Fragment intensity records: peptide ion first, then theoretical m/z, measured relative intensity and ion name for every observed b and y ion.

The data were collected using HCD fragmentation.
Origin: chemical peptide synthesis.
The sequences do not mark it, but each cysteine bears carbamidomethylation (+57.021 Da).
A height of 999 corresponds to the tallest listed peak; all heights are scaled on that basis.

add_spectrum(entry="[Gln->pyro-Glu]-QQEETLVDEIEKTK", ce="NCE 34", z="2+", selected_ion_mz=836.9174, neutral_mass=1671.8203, mzs=[147.113, 240.098, 248.160, 369.140, 376.255, 481.264, 498.183, 505.298, 588.330, 599.231, 618.382, 652.851, 712.315, 747.425, 811.383, 862.452, 961.520, 1074.604, 1175.652, 1304.694], intensities=[190, 939, 290, 699, 440, 40, 260, 330, 80, 539, 200, 40, 100, 330, 40, 999, 819, 509, 360, 160], assignment=["y1", "b2", "y2", "b3", "y3", "y8++", "b4", "y4", "y10++", "b5", "y5", "y11++", "b6", "y6", "b7", "y7", "y8", "y9", "y10", "y11"])

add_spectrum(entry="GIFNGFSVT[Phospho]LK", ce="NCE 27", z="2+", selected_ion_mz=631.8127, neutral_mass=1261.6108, mzs=[147.113, 171.113, 260.197, 318.181, 432.224, 441.211, 473.226, 489.246, 546.760, 627.311, 774.380, 831.401, 945.444, 1003.428, 1092.513], intensities=[250, 370, 160, 190, 80, 180, 100, 410, 260, 539, 290, 999, 939, 150, 749], assignment=["y1", "b2", "y2", "b3", "b4", "y3", "y8++", "b5", "y9++", "y5", "y6", "y7", "y8", "b9", "y9"])

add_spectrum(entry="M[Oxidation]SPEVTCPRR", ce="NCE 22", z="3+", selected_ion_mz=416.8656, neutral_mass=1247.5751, mzs=[235.075, 345.179, 394.713, 459.235, 507.761, 551.277], intensities=[140, 30, 70, 70, 999, 120], assignment=["b2", "y5++", "y6++", "y7++", "y8++", "y9++"])

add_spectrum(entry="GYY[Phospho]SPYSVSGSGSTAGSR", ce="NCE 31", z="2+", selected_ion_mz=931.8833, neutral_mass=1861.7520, mzs=[175.119, 221.092, 319.172, 390.210, 464.122, 491.257, 551.154, 635.311, 656.810, 722.343, 779.364, 811.270, 866.396, 965.465, 1052.497, 1215.560, 1312.613, 1399.645], intensities=[40, 130, 40, 40, 460, 30, 260, 100, 110, 80, 240, 30, 999, 270, 519, 170, 839, 220], assignment=["y1", "b2", "y3", "y4", "b3", "y5", "b4", "y7", "y14++", "y8", "y9", "b6", "y10", "y11", "y12", "y13", "y14", "y15"])

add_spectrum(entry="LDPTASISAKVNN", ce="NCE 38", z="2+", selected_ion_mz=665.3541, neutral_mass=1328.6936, mzs=[133.061, 229.118, 247.104, 326.171, 346.172, 452.248, 474.267, 498.256, 545.304, 551.299, 585.288, 632.336, 698.372, 745.420, 832.452, 903.489, 1004.537, 1083.604, 1101.590], intensities=[619, 280, 430, 40, 110, 240, 629, 90, 420, 200, 100, 999, 30, 290, 470, 450, 290, 60, 70], assignment=["y1", "b2", "y2", "b3", "y3", "y9++", "y4", "b5", "y5", "y11++", "b6", "y6", "b7", "y7", "y8", "y9", "y10", "b11", "y11"])

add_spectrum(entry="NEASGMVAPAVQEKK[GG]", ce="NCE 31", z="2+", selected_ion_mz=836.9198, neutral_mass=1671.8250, mzs=[244.093, 261.156, 315.130, 389.251, 402.162, 457.259, 459.183, 518.293, 590.224, 646.352, 689.292, 745.420, 760.329, 816.457, 913.510, 984.547, 1083.616, 1214.656, 1271.678, 1358.710, 1429.747], intensities=[460, 80, 290, 220, 60, 30, 60, 110, 130, 160, 90, 100, 60, 50, 999, 629, 280, 80, 110, 150, 50], assignment=["b2", "y1", "b3", "y2", "b4", "y7++", "b5", "y3", "b6", "y4", "b7", "y5", "b8", "y6", "y7", "y8", "y9", "y10", "y11", "y12", "y13"])

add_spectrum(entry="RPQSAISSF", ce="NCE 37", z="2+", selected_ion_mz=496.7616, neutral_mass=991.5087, mzs=[166.086, 253.118, 254.161, 270.648, 340.150, 370.706, 382.220, 469.252, 540.289, 653.373, 740.405, 827.437], intensities=[999, 420, 50, 20, 20, 30, 30, 120, 699, 460, 340, 230], assignment=["y1", "y2", "b2", "b5++", "y3", "b7++", "b3", "b4", "b5", "b6", "b7", "b8"])